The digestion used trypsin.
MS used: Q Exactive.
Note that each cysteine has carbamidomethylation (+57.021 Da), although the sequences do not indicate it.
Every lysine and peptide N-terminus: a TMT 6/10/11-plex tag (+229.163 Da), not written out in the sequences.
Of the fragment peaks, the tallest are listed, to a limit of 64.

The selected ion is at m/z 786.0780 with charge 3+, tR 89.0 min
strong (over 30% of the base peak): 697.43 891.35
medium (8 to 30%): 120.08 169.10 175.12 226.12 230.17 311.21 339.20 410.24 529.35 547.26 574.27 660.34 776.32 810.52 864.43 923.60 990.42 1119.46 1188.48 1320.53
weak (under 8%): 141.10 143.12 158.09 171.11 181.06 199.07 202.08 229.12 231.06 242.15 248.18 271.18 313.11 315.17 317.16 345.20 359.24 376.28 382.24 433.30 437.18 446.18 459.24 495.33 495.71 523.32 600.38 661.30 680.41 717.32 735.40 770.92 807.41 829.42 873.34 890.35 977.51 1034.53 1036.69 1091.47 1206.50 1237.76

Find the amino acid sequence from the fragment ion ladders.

The precursor sits at m/z 786.0780 with charge 3+, so the neutral mass is 2355.212 Da.

y series read C-terminus first; origin at water plus a proton (19.018):
y1 175.12: +156.10 = R
y3 359.24: +184.12 = maybe A + L/I; order not shown
y5 529.35: +170.11 = maybe A + V, or G + L/I; order not shown
y6 600.38: +71.03 = A
y7 697.43: +97.05 = P
y8 810.52: +113.09 = L/I
y9 923.60: +113.08 = L/I
y10 1036.69: +113.09 = L/I
y12 1237.76: +201.07 = maybe N + S; order not shown
The gap from the last y ion to the whole peptide (MH+) is 1118.46, which corresponds to a gap that this step does not resolve

Stepping through the b ions from the N-terminus, beginning from a proton (1.007):
b1 345.20: +344.19 = D with the terminal +229.16
b2 459.24: +114.04 = N
b3 574.27: +115.03 = D
b4 661.30: +87.03 = S
b5 776.32: +115.02 = D
b6 891.35: +115.03 = D
b7 990.42: +99.07 = V
b8 1119.46: +129.04 = E
b9 1206.50: +87.04 = S
b10 1320.53: +114.03 = N

The steps fix DNDSDDVESNLLLPA[170.11][184.12]R, where a mass stands for residues that they leave open. Leu and Ile weigh the same, so both are written L.

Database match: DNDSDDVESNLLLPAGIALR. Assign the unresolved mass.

- GI: calculated 170.106, observed 170.11
- AL: calculated 184.121, observed 184.12
Peptide mass: 2355.212 Da (calculated).

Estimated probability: 99%
Labelled peaks:
* 175.12 = y1
* 359.24 = y3
* 529.35 = y5
* 600.38 = y6
* 697.43 = y7
* 810.52 = y8
* 923.60 = y9
* 1036.69 = y10
* 1237.76 = y12
* 345.20 = b1
* 459.24 = b2
* 574.27 = b3
* 661.30 = b4
* 776.32 = b5
* 891.35 = b6
* 990.42 = b7
* 1119.46 = b8
* 1206.50 = b9
* 1320.53 = b10
* 158.09 = y1-NH3
* 271.18 = y2-NH3
* 680.41 = y7-NH3
* 873.34 = b6-H2O
* 1188.48 = b9-H2O
* 1091.47 = a8
* 141.10 = internal PA-CO
* 143.12 = internal GI-CO
* 169.10 = internal PA
* 171.11 = internal GI
* 202.08 = internal SN
* 226.12 = internal PAG
* 229.12 = internal VE
* 231.06 = internal DD
* 242.15 = internal AGI
* 315.17 = internal SNL
* 339.20 = internal LPAG
* 410.24 = internal PAGIA
* 523.32 = internal PAGIAL
* 230.17 = tag ion